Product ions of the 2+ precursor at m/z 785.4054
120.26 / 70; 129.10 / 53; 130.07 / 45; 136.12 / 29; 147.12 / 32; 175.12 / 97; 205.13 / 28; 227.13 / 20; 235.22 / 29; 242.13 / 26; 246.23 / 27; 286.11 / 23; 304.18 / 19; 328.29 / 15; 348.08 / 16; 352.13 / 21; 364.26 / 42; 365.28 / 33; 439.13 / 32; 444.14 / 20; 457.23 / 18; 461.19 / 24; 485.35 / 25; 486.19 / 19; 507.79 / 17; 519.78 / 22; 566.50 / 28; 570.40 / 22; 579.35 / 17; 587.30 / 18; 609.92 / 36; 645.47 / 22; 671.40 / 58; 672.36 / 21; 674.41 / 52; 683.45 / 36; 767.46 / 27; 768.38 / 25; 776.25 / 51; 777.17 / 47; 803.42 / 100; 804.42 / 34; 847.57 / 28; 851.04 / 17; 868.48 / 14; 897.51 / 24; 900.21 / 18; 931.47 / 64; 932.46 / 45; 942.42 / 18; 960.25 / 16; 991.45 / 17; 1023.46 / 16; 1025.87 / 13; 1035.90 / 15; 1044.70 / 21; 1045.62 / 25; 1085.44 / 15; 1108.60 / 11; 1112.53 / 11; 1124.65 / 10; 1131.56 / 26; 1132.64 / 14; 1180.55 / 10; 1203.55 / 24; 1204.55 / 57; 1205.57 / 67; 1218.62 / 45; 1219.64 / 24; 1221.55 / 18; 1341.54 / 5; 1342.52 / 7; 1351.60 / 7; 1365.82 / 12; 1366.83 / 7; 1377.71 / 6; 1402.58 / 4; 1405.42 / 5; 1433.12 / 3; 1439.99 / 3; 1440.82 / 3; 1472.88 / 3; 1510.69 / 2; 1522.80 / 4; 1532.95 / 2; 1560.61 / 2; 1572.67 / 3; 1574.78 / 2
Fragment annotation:
- 803.42: y7
- 175.12: y1
- 120.26: imm. F
- 931.47: y8
- 674.41: y6
- 776.25: p-H2O++
- 932.46: y8 13C
- 1218.62: y11
- 683.45: y12++
- 609.92: y11++
- 804.42: y7 13C
- 439.13: b4
- 566.50: y10++
- 205.13: b2
- 767.46: b7
- 1131.56: y10
- 485.35: y4-H2O
- 1219.64: y11 13C
- 1044.70: y9
- 352.13: b3
- 868.48: a8
- 1132.64: y10 13C
- 1365.82: y12
- 1366.83: y12 13C
- 1377.71: b13-H2O
Match: GFFSSLKENGSQLR (99%)
Mods: none
Molecular formula: C69H108N20O22
Calculated monoisotopic mass: 1568.7947 Da
Error: +1.0 ppm
Bond coverage: 8 of 13
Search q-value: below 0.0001
From protein: Endoplasmic reticulum aminopeptidase 1 (ERAP1, Q9NZ08)
Residues: 893-906
Protein's organism: Homo sapiens
Residues the ladder does not order: G1-F2, N9-L13

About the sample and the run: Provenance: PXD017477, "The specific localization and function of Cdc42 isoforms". Source species: Homo sapiens. Recorded for this sample: strain: HEK; material: cell lysate; extract: GFP-Trap immunoprecipitation, on-bead trypsin/LysC digest; time: 2 days after transfection. Protease for the digest: trypsin. Fragmentation by HCD; spectra measured on Orbitrap Fusion. Fragment tolerance: 0.5 m/z.